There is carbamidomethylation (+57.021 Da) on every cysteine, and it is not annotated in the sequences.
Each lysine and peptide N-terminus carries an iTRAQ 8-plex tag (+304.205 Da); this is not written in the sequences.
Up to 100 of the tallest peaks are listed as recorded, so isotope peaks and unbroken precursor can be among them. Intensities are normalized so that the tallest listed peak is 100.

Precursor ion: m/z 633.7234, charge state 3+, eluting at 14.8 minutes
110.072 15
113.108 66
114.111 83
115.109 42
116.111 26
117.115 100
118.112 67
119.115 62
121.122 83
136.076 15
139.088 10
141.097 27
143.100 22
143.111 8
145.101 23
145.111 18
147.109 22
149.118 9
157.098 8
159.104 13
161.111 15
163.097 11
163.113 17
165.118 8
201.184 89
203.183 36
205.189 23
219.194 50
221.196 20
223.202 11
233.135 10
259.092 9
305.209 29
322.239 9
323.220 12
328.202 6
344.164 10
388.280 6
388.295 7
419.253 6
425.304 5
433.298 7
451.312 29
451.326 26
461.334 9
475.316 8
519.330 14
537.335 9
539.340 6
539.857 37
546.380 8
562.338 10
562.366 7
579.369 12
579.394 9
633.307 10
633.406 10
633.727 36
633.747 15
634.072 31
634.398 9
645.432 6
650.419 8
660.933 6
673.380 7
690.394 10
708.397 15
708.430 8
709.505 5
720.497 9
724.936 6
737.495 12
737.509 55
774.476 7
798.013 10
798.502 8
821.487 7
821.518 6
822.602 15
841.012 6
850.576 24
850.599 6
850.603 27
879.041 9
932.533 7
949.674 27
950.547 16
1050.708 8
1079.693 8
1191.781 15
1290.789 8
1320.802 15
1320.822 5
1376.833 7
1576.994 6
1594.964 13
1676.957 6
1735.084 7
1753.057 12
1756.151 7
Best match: KLVEIEQK, very high, 99%
PTMs: only the fixed ones
Molecular formula: C65[13C]21H151N20[15N]3O23
Theoretical neutral mass: 1898.1969 Da
Precursor error: -25.5 ppm
Intensity explained: 48%
Order not fixed by the main ion series: none
Ions assigned:
ion	m/z
reporter ion	113.108
reporter ion	114.111
reporter ion	115.109
reporter ion	116.111
reporter ion	117.115
reporter ion	118.112
reporter ion	119.115
reporter ion	121.122
cleaved tag	305.209
y1	451.312
b4^2	539.857
y2-NH3	562.338
y2	579.369
parent^3	633.747
parent^3 13C	634.072
parent^3 13C2	634.398
b6^2	660.933
y3-H2O	690.394
y3	708.430
a1	709.505
b7^2	724.936
b1	737.509
y4	821.518
a2	822.602
b2	850.599
y5-H2O	932.533
b3	949.674
y5	950.547
b5	1191.781
b6	1320.822

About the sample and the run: Sample organism: Arachis hypogaea. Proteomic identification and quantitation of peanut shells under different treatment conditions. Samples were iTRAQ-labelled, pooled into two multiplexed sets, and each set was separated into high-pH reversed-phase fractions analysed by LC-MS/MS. Recorded for this sample: run type: fraction series; material: shell; extract: high-pH reversed-phase peptide fraction; itraq channels: mixed treatment conditions. Protease used: trypsin. Acquisition was done on TripleTOF 5600.